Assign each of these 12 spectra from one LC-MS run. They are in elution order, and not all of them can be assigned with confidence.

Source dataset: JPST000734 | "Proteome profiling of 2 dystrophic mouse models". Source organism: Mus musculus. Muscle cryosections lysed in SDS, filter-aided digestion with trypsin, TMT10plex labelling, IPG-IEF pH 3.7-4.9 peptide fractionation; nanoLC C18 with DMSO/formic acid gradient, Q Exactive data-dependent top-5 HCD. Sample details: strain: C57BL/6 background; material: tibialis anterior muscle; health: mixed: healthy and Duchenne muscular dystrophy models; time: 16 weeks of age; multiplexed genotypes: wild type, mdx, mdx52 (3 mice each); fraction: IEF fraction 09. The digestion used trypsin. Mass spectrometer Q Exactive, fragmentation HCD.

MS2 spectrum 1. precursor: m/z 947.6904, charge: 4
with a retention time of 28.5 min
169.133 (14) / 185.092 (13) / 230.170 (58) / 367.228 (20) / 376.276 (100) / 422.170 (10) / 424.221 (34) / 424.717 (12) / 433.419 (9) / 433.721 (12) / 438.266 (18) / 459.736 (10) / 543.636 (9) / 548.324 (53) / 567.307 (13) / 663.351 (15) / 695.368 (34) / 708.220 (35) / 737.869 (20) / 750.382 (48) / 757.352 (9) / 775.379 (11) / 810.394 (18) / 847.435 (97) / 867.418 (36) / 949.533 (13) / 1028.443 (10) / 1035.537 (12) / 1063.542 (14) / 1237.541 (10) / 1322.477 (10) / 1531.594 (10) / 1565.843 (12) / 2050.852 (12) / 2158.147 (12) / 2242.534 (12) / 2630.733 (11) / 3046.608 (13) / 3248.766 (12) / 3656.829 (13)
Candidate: [TMT6plex]-HAEQN[Deamidated]GPVDGQGDNPGSQAAEHGADTAVPSDGDK[TMT6plex] [90%]
Explained peaks:
  376.28 y1
  847.44 y6
  230.17 intact tag
  548.32 y3
  750.38 y5
  867.42 b6
  424.22 y6++
  695.37 b4
  367.23 b1
  810.39 b5
  438.27 b2
  663.35 y4
  1063.54 b8
  185.09 PS internal
  567.31 b3
  1035.54 a8

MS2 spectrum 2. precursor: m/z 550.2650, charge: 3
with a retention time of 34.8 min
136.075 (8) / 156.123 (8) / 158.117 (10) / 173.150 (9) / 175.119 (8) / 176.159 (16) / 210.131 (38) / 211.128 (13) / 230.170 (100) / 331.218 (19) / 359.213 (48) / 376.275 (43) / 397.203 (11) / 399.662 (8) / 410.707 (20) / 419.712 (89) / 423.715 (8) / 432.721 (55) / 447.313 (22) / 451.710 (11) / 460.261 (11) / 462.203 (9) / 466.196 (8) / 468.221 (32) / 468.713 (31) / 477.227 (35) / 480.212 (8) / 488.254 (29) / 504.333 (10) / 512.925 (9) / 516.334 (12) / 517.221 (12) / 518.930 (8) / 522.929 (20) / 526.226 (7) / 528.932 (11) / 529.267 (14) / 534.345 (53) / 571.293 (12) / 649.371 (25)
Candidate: [TMT6plex]-EEM[Oxidation]VLDDSAK[TMT6plex] with a calcium ion in place of two protons (+37.947 Da); the site is not settled [90%]
Explained peaks:
  230.17 intact tag
  534.35 y3
  359.21 b1
  376.28 y1
  488.25 b2
  649.37 y4
  447.31 y2
  331.22 a1
  529.27 precursor-CH4SO+++ M+1
  571.29 b3-CH4SO
  516.33 y3-H2O
  528.93 precursor-CH4SO+++
  460.26 a2

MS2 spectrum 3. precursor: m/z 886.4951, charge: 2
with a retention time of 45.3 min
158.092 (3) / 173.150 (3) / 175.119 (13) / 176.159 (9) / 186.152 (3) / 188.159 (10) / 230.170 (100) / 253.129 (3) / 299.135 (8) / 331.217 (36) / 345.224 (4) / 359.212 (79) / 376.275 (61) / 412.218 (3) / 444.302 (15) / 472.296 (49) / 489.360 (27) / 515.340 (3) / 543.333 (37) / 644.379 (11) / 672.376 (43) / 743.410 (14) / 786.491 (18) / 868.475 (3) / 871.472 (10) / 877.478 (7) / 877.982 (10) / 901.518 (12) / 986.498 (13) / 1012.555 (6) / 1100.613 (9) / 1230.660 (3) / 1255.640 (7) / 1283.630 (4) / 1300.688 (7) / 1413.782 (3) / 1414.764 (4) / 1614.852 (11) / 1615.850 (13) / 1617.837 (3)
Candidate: [TMT6plex]-ELAEAQDD[Dehydrated]SILK[TMT6plex] [70%]; else [TMT6plex]-ELAEAQDDS[Dehydrated]ILK[TMT6plex] [20%]
Same sequence; the site is what is uncertain.
Explained peaks, taking the likeliest candidate:
  230.17 intact tag
  359.21 b1
  376.28 y1
  472.30 b2
  672.38 b4
  543.33 b3
  331.22 a1
  489.36 y2
  786.49 y5
  444.30 a2
  743.41 b5
  986.50 b7
  901.52 y6
  644.38 a4
  871.47 b6
  877.98 precursor-NH3++
  1100.61 y8
  1255.64 a10
  1300.69 y10
  1012.56 y7-NH3
  1283.63 b10
  515.34 a3
  1413.78 y11

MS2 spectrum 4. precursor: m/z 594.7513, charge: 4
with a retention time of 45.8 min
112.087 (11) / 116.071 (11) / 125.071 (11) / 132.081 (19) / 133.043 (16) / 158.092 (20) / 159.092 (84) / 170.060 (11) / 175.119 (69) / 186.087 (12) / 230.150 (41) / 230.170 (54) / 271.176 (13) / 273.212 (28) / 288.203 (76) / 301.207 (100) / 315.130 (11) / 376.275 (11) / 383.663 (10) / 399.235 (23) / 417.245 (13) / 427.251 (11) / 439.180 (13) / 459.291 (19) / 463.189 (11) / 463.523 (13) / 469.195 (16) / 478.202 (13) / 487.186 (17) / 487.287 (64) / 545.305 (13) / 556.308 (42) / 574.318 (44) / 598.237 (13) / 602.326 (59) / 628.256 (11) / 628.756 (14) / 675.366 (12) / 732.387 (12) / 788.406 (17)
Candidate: [TMT6plex]-AWSTGNC[Carbamidomethyl]DAGGDEWGQEIR + a calcium ion in place of two protons (+37.947 Da) (site open) [90%]
Explained peaks:
  301.21 b1
  159.09 Imm-W
  288.20 y2
  175.12 y1
  487.29 b2
  602.33 y5
  230.17 intact tag
  574.32 b3
  556.31 b3-H2O
  273.21 a1
  399.24 y3-H2O
  158.09 y1-NH3
  459.29 a2
  788.41 y6
  133.04 Imm-C(cam)
  469.20 y7-H2O++
  628.76 y11++ M+1
  545.31 y4
  417.25 y3
  271.18 y2-NH3
  478.20 y7++
  675.37 b4
  186.09 GQ internal
  732.39 b5
  628.26 y11++
  315.13 GQE internal
  112.09 Imm-R-NH3

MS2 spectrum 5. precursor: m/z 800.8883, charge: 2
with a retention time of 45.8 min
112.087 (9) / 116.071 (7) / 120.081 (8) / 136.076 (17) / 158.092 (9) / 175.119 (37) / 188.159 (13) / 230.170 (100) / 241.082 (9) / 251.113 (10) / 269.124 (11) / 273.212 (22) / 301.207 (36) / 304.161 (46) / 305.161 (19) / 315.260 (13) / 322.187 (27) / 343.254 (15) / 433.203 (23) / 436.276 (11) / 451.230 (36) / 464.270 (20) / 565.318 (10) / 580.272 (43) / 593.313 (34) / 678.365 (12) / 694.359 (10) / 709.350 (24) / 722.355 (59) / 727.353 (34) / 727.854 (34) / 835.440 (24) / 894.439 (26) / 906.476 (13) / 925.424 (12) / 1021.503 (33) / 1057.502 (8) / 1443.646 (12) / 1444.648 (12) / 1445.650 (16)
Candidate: [TMT6plex]-AYEEIADEERF [99%]
Explained peaks:
  230.17 intact tag
  722.36 b4
  580.27 y4
  301.21 b1
  451.23 y3
  593.31 b3
  1021.50 b7
  322.19 y2
  835.44 b5
  273.21 a1
  464.27 b2
  305.16 y2-NH3
  136.08 Imm-Y
  906.48 b6
  436.28 a2
  694.36 a4
  565.32 a3
  112.09 Imm-R-NH3
  120.08 Imm-F

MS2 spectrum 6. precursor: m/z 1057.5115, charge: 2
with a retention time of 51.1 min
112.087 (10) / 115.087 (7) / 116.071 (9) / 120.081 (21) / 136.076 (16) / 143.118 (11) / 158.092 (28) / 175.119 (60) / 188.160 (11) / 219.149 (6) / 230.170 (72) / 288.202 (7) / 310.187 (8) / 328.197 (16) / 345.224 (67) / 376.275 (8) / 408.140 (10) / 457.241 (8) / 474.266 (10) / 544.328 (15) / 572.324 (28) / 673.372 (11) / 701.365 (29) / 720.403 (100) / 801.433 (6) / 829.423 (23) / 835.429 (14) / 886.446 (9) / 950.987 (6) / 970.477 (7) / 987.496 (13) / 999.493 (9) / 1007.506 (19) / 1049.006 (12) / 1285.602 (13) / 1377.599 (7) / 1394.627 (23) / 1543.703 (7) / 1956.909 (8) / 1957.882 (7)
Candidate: [TMT6plex]-NK[Succinyl]EQGTYEDFVEGLR [90%]
Explained peaks:
  720.40 y6
  230.17 intact tag
  345.22 y3
  175.12 y1
  701.37 b3
  158.09 y1-NH3
  572.32 b2
  829.42 b4
  1394.63 b9
  120.08 Imm-F
  328.20 y3-NH3
  136.08 Imm-Y
  544.33 a2
  835.43 y7
  987.50 b6
  1285.60 y11
  1049.01 precursor-NH3++
  673.37 a3
  474.27 y4
  112.09 Imm-R-NH3
  408.14 YED internal
  886.45 b5
  457.24 y4-NH3
  288.20 y2
  1377.60 b9-NH3
  801.43 a4

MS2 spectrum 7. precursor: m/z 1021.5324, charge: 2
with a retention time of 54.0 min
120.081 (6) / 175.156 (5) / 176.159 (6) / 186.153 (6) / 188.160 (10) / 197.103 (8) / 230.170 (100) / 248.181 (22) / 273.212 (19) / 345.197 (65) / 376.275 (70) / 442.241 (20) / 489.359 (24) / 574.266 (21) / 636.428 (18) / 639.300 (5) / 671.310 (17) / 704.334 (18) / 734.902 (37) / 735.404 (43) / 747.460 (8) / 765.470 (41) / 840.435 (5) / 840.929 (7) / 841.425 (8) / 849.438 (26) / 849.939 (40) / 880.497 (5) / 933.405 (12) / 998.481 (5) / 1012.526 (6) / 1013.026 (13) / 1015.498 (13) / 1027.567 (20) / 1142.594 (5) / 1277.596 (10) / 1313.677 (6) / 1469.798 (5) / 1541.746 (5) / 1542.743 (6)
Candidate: [TMT6plex]-N[Deamidated]NDGRIDFDEFLK[TMT6plex] [99%]
Explained peaks:
  230.17 intact tag
  376.28 y1
  345.20 b1
  735.40 y10++ M+1
  765.47 y4
  849.94 y12++ M+1
  734.90 y10++
  849.44 y12++
  489.36 y2
  574.27 b3
  1027.57 y6
  442.24 DGRI internal
  636.43 y3
  1013.03 precursor-NH3++
  1015.50 b7
  1277.60 b9
  841.43 y12-NH3++ M+1
  747.46 y4-H2O
  840.93 y12-NH3++
  120.08 Imm-F
  1012.53 precursor-H2O++
  639.30 b9++
  880.50 y5
  840.44 y12-H2O++
  1142.59 y7
  998.48 b7-NH3

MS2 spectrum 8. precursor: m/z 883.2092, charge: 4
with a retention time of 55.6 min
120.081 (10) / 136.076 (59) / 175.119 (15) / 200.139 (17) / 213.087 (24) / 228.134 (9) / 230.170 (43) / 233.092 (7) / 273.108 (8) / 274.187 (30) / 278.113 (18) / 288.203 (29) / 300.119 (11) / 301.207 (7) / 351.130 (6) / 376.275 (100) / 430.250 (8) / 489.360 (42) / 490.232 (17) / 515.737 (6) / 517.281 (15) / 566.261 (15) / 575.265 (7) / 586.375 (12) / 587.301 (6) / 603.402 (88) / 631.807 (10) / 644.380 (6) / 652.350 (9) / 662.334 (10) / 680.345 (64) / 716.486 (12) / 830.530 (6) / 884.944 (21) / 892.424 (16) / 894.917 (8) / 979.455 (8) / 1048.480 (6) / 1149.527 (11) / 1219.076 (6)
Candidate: [TMT6plex]-AESYPDSSTLVIDVAERDDSGVYNINLK[TMT6plex] via the M+1 peak [90%]
Explained peaks:
  376.28 y1
  603.40 y3
  680.35 b4
  136.08 Imm-Y
  230.17 intact tag
  489.36 y2
  213.09 PD internal
  278.11 YN internal
  200.14 NI-CO internal
  892.42 b6
  517.28 b3
  586.38 y3-NH3
  716.49 y4
  300.12 PDS internal
  1149.53 b9-H2O
  662.33 b4-H2O
  228.13 NI internal
  652.35 a4
  979.46 b7
  430.25 b2
  301.21 b1
  830.53 y5
  1219.08 b21++
  1048.48 b8-H2O

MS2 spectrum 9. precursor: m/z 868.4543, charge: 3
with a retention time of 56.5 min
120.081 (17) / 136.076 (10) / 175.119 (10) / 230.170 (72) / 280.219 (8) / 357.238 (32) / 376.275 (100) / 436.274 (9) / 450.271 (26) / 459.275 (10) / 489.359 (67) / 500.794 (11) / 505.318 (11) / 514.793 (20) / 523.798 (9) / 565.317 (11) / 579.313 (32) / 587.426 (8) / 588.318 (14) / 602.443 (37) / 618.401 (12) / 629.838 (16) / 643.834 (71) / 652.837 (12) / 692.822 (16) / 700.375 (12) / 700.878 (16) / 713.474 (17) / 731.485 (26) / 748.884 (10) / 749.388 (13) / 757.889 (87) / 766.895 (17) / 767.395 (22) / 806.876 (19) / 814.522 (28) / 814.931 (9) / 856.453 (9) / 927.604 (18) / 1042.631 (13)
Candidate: none found

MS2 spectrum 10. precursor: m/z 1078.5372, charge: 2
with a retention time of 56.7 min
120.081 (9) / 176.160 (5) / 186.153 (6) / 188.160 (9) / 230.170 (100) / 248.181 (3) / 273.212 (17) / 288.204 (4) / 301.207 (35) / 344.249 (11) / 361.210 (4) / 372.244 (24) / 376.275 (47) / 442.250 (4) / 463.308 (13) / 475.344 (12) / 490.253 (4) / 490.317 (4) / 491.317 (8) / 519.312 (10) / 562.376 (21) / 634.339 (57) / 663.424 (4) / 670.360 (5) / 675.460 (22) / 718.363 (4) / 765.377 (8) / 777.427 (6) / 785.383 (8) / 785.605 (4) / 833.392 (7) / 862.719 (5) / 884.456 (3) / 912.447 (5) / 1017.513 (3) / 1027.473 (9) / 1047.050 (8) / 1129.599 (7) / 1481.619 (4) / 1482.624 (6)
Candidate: [TMT6plex]-AAFDMFDADGGGD[Dehydrated]ISVK[TMT6plex] [50%]; else [TMT6plex]-AAFDMFDAD[Dehydrated]GGGDISVK[TMT6plex] [40%]; else something unlisted [10%]
Same sequence; the site is what is uncertain.
Explained peaks, taking the likeliest candidate:
  230.17 intact tag
  634.34 b4
  376.28 y1
  301.21 b1
  372.24 b2
  675.46 y4
  562.38 y3
  273.21 a1
  475.34 y2
  344.25 a2
  519.31 b3
  120.08 Imm-F
  1027.47 b7
  491.32 a3
  765.38 b5
  1129.60 y10
  912.45 b6
  1481.62 b13
  884.46 a6

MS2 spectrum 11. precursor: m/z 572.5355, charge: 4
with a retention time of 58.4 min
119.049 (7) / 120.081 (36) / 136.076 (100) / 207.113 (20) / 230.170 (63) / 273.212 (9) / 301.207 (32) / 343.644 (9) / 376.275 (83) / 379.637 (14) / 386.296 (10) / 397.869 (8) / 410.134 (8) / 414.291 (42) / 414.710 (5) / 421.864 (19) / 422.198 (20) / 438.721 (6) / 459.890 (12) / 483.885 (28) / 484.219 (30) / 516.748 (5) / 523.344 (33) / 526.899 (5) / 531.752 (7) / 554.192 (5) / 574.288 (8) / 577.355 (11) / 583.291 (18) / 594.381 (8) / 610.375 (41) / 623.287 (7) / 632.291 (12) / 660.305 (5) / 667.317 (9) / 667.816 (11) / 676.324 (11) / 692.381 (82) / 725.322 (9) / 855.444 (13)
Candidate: [TMT6plex]-AIYDYIAADADEVSFK[TMT6plex] + a calcium ion in place of two protons (+37.947 Da) (site open) [90%]
Explained peaks:
  136.08 Imm-Y
  376.28 y1
  692.38 b4
  230.17 intact tag
  414.29 b2
  610.38 y3
  120.08 Imm-F
  523.34 y2
  301.21 b1
  855.44 b5
  577.36 b3
  386.30 a2
  273.21 a1
  531.75 y7++
  438.72 y5++
  660.31 y10++

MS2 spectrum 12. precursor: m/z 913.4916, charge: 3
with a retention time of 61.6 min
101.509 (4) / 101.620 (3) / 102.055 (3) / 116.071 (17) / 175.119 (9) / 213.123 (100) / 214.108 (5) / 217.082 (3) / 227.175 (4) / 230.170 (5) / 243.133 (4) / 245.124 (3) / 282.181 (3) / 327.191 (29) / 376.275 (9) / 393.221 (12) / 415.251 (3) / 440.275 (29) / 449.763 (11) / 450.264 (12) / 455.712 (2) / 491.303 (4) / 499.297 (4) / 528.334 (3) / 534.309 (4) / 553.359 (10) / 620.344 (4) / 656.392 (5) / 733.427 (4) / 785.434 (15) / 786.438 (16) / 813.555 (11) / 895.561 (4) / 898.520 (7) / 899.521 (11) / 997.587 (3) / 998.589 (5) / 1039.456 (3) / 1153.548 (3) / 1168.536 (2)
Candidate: [TMT6plex]-QFEM[Dioxidation]EELILELAAQVLEDK[TMT6plex] [40%]; else something unlisted [60%]
Explained peaks:
  376.28 y1
  898.52 y14-NH3++
  230.17 intact tag
  733.43 y4
  491.30 y2
  620.34 y3
  102.06 Imm-E
  1168.54 b7